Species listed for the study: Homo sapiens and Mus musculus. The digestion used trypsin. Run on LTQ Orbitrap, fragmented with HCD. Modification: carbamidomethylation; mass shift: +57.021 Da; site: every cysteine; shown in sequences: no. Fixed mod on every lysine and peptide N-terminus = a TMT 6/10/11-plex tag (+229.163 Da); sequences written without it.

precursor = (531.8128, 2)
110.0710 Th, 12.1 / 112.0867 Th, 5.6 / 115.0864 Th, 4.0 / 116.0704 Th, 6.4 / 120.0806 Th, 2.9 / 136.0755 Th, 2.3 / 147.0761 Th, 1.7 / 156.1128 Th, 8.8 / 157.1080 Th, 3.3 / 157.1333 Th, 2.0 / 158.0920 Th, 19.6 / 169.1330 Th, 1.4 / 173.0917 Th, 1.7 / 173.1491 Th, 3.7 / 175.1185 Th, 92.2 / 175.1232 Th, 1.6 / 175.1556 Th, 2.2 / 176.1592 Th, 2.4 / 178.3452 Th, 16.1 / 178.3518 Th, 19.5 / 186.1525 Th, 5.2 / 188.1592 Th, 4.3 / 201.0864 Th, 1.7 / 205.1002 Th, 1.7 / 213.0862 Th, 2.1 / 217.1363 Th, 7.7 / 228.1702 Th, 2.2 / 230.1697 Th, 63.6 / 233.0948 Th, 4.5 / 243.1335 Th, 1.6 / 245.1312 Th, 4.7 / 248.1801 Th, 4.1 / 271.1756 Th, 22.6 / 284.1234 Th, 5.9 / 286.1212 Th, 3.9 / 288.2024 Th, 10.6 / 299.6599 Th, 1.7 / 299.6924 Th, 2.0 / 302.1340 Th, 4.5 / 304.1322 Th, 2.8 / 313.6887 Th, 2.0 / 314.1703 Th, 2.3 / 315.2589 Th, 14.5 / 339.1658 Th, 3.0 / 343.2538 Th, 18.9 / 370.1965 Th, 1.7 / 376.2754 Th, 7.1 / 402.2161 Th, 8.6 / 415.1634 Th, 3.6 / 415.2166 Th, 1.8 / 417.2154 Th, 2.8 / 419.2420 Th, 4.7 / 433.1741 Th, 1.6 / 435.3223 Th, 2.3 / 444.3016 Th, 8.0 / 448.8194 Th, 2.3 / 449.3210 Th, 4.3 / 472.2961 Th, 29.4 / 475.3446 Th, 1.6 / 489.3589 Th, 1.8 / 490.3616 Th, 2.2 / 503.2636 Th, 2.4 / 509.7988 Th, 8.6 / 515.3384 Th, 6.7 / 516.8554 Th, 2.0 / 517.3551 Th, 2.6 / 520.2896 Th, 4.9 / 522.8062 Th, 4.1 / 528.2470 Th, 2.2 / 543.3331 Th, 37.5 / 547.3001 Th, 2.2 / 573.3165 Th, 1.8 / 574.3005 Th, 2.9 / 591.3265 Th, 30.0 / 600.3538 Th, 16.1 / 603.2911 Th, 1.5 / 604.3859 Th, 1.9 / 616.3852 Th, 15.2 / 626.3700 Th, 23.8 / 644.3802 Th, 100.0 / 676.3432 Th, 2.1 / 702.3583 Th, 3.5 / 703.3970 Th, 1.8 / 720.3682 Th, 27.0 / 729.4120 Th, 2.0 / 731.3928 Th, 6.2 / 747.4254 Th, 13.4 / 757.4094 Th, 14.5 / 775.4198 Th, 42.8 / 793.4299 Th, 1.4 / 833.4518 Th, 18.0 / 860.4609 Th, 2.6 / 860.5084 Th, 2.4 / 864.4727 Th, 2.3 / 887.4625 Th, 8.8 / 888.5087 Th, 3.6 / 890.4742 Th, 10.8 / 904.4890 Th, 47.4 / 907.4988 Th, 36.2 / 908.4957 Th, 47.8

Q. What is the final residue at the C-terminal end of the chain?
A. Arginine, i.e. R.

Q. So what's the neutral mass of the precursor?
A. Applying (m/z − 1.00728) × 2 yields 1061.611 Da.

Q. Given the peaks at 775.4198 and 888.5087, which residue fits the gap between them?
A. Taking the difference yields 113.0889, in agreement with leucine or isoleucine (L/I), residue mass 113.0841.

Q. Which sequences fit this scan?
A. LEATMLR
Estimated probability: 0.99

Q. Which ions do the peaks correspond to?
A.
112.0867 imm. R-NH3
157.1080 y1-H2O
158.0920 y1-NH3
173.0917 AT internal
175.1185 y1
201.0864 EA internal
205.1002 TM-CO internal
217.1363 ML-CO internal
230.1697 intact tag
233.0948 TM internal
245.1312 ML internal
271.1756 y2-NH3
284.1234 EAT-H2O internal
286.1212 ATM-H2O internal
288.2024 y2
302.1340 EAT internal
304.1322 ATM internal
315.2589 a1
343.2538 b1
402.2161 y3-NH3
417.2154 ATML internal
419.2420 y3
433.1741 EATM internal
444.3016 a2
472.2961 b2
503.2636 y4-NH3
515.3384 a3
520.2896 y4
522.8062 parent-H2O++
543.3331 b3
573.3165 y5-H2O
574.3005 y5-NH3
591.3265 y5
616.3852 a4
626.3700 b4-H2O
644.3802 b4
702.3583 y6-H2O
720.3682 y6
747.4254 a5
757.4094 b5-H2O
775.4198 b5
860.5084 a6
888.5087 b6